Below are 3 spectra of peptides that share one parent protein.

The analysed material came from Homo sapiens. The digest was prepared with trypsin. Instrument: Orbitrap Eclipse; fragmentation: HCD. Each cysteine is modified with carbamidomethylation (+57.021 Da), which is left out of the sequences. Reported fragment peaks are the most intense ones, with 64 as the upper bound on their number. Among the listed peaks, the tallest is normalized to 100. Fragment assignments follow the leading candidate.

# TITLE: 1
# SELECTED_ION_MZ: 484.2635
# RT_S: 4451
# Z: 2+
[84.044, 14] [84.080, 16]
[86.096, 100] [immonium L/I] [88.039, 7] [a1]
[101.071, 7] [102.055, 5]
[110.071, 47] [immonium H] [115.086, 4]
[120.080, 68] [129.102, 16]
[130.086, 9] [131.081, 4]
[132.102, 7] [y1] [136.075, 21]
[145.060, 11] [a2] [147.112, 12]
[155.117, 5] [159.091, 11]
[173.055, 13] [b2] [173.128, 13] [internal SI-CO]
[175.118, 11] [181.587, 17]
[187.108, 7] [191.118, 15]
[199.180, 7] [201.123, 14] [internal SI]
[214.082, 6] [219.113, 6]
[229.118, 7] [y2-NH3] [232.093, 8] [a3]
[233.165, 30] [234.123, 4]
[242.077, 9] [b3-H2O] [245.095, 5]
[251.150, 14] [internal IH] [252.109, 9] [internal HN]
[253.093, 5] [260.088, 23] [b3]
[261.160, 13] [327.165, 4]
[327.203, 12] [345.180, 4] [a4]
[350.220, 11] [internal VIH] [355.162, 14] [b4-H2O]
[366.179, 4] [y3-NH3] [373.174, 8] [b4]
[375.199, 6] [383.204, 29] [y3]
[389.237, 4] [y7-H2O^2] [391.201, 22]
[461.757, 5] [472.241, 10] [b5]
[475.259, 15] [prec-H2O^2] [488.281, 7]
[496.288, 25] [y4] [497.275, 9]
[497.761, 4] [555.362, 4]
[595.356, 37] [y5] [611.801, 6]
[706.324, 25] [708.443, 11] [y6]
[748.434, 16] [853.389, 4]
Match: DGSIVIHNL (near certain, 99%)

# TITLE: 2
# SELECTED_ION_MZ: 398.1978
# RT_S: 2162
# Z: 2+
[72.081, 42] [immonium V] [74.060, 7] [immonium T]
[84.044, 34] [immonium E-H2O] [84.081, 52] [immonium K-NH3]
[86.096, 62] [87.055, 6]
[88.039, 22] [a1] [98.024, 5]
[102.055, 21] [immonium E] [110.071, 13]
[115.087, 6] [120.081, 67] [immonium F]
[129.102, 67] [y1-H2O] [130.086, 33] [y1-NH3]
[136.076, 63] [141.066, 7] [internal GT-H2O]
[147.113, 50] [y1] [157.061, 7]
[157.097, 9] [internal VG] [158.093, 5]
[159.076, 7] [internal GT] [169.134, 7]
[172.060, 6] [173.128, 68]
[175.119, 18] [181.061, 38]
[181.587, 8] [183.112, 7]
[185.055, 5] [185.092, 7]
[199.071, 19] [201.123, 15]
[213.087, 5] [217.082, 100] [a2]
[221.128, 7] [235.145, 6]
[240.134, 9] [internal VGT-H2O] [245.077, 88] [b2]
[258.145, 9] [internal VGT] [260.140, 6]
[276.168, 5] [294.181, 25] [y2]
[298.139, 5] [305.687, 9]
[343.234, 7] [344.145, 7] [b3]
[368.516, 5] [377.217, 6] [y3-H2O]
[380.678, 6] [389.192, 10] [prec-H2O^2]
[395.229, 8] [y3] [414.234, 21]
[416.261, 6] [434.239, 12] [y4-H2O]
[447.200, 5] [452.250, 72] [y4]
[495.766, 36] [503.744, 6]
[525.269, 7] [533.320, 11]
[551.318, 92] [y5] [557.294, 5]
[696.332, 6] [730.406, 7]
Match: DEVGTFK (near certain, 98%)

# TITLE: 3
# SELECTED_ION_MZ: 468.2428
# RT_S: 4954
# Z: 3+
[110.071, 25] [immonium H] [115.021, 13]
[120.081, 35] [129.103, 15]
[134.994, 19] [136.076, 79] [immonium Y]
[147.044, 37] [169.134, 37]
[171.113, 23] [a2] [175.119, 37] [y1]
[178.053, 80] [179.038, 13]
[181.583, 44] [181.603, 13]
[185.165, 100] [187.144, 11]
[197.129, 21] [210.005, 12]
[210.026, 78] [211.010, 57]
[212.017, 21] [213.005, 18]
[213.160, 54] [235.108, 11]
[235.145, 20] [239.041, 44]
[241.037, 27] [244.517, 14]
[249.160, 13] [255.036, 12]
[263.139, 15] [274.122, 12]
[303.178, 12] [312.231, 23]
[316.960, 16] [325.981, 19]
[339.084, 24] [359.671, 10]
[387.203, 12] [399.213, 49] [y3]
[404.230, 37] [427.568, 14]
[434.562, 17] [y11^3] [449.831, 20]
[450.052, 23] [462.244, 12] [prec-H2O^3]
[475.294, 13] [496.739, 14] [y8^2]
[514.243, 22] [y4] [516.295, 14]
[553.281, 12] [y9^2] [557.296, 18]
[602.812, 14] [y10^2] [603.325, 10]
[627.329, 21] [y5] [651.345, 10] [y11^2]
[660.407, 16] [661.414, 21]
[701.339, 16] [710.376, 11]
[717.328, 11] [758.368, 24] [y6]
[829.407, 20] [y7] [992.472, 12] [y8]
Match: TPVLYAMLDHSR (near certain, 99%)

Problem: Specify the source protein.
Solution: Myelin protein P0 (MPZ, P25189).

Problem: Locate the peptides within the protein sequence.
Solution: DEVGTFK (90-96), DGSIVIHNL (109-117), TPVLYAMLDHSR (216-227).

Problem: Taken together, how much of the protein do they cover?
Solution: Residues covered: 28; residues in the protein: 248; coverage: 11%.